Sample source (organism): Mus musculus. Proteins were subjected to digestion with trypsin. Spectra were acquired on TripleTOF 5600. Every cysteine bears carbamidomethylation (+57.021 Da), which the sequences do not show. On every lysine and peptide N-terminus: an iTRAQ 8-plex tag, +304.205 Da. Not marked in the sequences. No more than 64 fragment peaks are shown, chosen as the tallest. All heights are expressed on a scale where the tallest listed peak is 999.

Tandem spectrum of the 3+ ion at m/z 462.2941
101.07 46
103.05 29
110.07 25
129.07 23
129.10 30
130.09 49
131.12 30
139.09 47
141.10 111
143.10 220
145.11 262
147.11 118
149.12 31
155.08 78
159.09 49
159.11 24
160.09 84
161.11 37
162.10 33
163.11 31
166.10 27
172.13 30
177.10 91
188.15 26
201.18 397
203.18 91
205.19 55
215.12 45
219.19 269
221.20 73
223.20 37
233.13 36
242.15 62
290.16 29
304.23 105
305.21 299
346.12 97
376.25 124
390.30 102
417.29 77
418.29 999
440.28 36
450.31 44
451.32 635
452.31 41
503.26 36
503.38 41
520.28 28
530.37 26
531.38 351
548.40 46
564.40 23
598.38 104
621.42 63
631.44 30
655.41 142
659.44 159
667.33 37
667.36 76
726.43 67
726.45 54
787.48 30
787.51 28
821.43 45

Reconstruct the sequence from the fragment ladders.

Precursor m/z 462.2941, charge 3+, neutral mass 1383.860 Da.

Reading from the C-terminal end, the y series starts at water plus a proton (19.018):
y1 451.32: +432.30 = K(+304.21)
y2 598.38: +147.06 = F
y3 655.41: +57.03 = G
Taking the last y ion from MH+ leaves 729.46 = a stretch of undetermined residues

b ions, from the N-terminus, starting at a proton (1.007):
b1 418.29: +417.28 = L/I with the terminal +304.21
b2 531.38: +113.09 = L/I
b3 659.44: +128.06 = Q

Given the precursor mass, the b ion at 659.44 and the y ion at 655.41 break bonds that are 71.03 apart: A

Calculated mass 1383.870 Da; matched peptide ILQAGFK. Caveat: nothing in these steps tells L from I.

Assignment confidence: 0.99
Peak annotations:
ion	m/z
y1	451.32
y2	598.38
y3	655.41
b1	418.29
b2	531.38
b3	659.44
a1	390.30
a2	503.38
a3	631.44
internal AG	129.07
internal LQ	242.15
immonium Q	101.07
tag ion	305.21